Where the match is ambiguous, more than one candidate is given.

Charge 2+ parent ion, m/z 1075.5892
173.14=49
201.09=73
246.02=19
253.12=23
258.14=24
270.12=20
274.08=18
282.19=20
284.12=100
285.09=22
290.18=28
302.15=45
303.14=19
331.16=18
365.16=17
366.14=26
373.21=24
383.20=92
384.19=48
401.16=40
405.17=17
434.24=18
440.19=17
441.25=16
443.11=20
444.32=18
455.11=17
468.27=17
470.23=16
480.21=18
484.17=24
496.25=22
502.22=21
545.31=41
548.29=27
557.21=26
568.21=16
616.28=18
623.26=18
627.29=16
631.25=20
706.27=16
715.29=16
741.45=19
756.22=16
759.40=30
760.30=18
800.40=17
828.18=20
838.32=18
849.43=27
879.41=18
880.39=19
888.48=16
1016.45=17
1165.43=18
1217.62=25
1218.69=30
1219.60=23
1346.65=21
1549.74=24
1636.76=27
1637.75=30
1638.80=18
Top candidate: TVTVISGFQSNQETLTALLK
How sure: confident
Mods: none
Theoretical neutral mass: 2149.1630 Da
Intensity explained: 44%
Source protein: Translation initiation factor 1 (EIF-1/SUI1) (Tery_3343, Q10Z78)
Protein positions: 60-79
Protein's organism: Trichodesmium erythraeum
Observed mass: 2149.164 Da
Matched peaks: a2 (173.14), b2 (201.09), a3 (274.08), b3-H2O (284.12), b3 (302.15), y3 (373.21), b4-H2O (383.20), b4 (401.16), b5-H2O (496.25), y5 (545.31), y7-H2O (741.45), y7 (759.40), y7 isotope (760.30), y8 (888.48), y9 (1016.45), y11 (1217.62), y14 (1549.74), y15 (1636.76), y15 isotope (1637.75)

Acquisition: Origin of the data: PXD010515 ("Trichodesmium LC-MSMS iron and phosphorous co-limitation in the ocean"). Sample organism: Trichodesmium erythraeum IMS101. Trichodesmium erythraeum IMS101 was grown under replete, iron-limited, phosphorus-limited and Fe/P co-limited conditions. Cell lines had been selected under 380 or 750 ppm CO2 for about 7 years. The study compares label-free proteomes across nutrient and CO2 treatments with three biological replicates each. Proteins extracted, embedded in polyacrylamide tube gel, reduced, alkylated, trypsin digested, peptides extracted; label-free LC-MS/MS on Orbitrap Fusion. Sample conditions: strain: IMS101. Protease used: trypsin. What were the spectra measured on? Orbitrap Fusion. Low-resolution MS/MS; allow 0.5 m/z on fragment masses.